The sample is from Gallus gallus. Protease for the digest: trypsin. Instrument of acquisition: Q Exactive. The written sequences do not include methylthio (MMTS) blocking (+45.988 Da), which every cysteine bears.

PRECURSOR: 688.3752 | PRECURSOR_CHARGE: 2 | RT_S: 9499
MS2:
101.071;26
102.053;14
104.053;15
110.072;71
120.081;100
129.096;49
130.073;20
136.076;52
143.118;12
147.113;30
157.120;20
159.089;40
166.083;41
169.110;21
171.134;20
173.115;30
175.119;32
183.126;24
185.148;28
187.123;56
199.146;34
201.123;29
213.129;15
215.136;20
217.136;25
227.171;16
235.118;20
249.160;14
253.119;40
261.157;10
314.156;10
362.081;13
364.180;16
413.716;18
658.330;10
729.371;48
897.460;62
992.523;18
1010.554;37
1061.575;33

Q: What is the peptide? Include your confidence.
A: {"HPFLYAPAILSF": "high, 99%"}

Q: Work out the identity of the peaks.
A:
- 110.072: Imm-H
- 120.081: Imm-F
- 136.076: Imm-Y
- 166.083: y1
- 201.123: int(LS)
- 235.118: b2
- 253.119: y2
- 364.180: b3-H2O
- 413.716: b7²⁺
- 658.330: b5
- 729.371: b6
- 897.460: b8
- 992.523: b9-H2O
- 1010.554: b9

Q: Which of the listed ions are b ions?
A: b2, b5, b6, b7, b8 and b9.